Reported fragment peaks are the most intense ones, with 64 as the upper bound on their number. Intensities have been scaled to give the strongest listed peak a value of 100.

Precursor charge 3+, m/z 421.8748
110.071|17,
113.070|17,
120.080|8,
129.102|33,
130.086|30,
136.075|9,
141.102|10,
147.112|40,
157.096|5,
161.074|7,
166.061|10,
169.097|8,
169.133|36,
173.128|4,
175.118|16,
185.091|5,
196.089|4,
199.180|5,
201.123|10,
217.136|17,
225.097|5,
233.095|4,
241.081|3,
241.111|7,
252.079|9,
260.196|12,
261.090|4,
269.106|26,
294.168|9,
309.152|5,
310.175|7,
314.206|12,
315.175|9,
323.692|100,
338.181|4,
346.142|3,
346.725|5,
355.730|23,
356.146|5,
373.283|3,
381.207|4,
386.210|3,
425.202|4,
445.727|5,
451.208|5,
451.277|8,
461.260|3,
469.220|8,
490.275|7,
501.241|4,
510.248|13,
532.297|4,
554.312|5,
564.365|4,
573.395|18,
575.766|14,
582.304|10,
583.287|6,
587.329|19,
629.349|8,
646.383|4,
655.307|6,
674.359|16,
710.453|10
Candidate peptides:
  LMEEDPAFRR 0.99
Calculated monoisotopic mass: 1262.6078 Da
Error: -4.1 ppm
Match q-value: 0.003
Precursor neutral mass: 1262.603 Da
Order not shown by the fragments: P6-R9
Annotated peaks:
| m/z | ion |
|---|---|
| 120.080 | Imm-F |
| 175.118 | y1 |
| 217.136 | a2 |
| 315.175 | y5-NH3²⁺ |
| 323.692 | y5²⁺ |
| 381.207 | y6²⁺ |
| 445.727 | y7²⁺ |
| 461.260 | y3-NH3 |
| 501.241 | y8-H2O²⁺ |
| 510.248 | y8²⁺ |
| 532.297 | y4-NH3 |
| 575.766 | y9²⁺ |
| 629.349 | y5-NH3 |
| 646.383 | y5 |
Probable co-eluting peptide: MHSLLIK, 2+, precursor 421.25. Ions: y1 147.112, y2 260.196, b2 269.106, y3 373.283, b4 469.220, y5 573.395, b5 582.304, y6 710.453

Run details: Species sampled: Homo sapiens. Sample details: strain: A549; material: cell lysate immunoprecipitate; genotype: FGFR3 overexpression; extract: anti-FLAG immunoprecipitation. Digestion: trypsin. Spectra were recorded on Orbitrap Exploris 480 using HCD fragmentation.